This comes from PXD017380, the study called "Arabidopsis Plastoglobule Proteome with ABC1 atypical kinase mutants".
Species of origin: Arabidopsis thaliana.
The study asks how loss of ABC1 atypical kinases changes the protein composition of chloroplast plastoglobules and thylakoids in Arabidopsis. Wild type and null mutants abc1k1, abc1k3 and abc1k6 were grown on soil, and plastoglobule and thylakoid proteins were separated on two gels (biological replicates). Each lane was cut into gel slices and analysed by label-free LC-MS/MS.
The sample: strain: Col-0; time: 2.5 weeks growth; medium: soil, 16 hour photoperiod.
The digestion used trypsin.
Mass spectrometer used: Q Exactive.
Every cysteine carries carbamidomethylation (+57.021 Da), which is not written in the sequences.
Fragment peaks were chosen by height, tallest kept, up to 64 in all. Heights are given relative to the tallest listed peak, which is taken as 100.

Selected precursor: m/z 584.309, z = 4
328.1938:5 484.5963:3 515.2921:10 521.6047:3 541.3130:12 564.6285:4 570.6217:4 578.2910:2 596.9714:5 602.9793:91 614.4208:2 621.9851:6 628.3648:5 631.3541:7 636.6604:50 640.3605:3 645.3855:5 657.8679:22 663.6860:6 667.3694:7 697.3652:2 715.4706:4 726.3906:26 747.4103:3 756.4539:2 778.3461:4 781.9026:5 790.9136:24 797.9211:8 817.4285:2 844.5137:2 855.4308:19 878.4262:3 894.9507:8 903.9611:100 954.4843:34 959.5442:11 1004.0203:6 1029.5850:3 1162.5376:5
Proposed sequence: VEVVTPEEHLGDVIGDLNSRR
Confidence: 0.99
Also possible: -
PTMs: none; Bond coverage: 10 of 20; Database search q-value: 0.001; Precursor neutral mass: 2333.207 Da; Residues the ladder does not order: V1-V3, L10-D12, V13-I14, G15-D16, L17-R21
Assignments:
328.1938 5 ?
484.5963 3 y13^3
515.2921 10 y9^2
521.6047 3 ?
541.3130 12 ?
564.6285 4 ?
570.6217 4 y15^3
578.2910 2 ?
596.9714 5 ?
602.9793 91 y16^3
614.4208 2 ?
621.9851 6 ?
628.3648 5 ?
631.3541 7 ?
636.6604 50 y17^3
640.3605 3 ?
645.3855 5 y5
657.8679 22 y12^2
663.6860 6 ?
667.3694 7 ?
697.3652 2 ?
715.4706 4 ?
726.3906 26 y13^2
747.4103 3 ?
756.4539 2 ?
778.3461 4 ?
781.9026 5 y14-H2O^2
790.9136 24 y14^2
797.9211 8 ?
817.4285 2 y7
844.5137 2 ?
855.4308 19 y15^2
878.4262 3 ?
894.9507 8 y16-H2O^2
903.9611 100 y16^2
954.4843 34 y17^2
959.5442 11 ?
1004.0203 6 y18^2
1029.5850 3 y9
1162.5376 5 ?